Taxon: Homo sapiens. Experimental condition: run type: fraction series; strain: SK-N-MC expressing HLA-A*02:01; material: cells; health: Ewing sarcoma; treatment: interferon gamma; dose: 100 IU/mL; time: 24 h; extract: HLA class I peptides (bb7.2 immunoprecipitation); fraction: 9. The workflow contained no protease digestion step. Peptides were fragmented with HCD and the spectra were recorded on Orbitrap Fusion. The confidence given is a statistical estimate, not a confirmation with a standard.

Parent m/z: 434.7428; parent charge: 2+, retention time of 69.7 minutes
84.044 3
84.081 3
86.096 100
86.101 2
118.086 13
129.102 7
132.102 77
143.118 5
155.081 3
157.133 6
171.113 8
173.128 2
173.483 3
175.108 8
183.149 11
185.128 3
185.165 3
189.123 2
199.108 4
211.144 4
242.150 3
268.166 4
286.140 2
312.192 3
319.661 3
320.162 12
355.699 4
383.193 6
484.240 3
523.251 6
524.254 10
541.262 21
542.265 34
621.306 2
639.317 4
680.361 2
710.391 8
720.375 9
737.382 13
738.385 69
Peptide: TPIGDGPVL (confidence 98%)
Mods: none
Molecular formula: C39H65N9O13
Monoisotopic mass: 867.4702 Da
Precursor error: +1.0 ppm
Explained intensity: 54%
Protein's organism: Aequorea victoria
Neutral mass: 867.471 Da
Identified fragments: 86.10 imm L/I; 132.10 y1; 155.08 int. GP; 171.11 a2; 183.15 int. PI-CO; 199.11 b2; 211.14 int. PI; 268.17 int. PIG; 286.14 int. IGD; 312.19 b3; 383.19 int. PIGD; 484.24 b5; 523.25 b6-H2O; 541.26 b6; 737.38 b8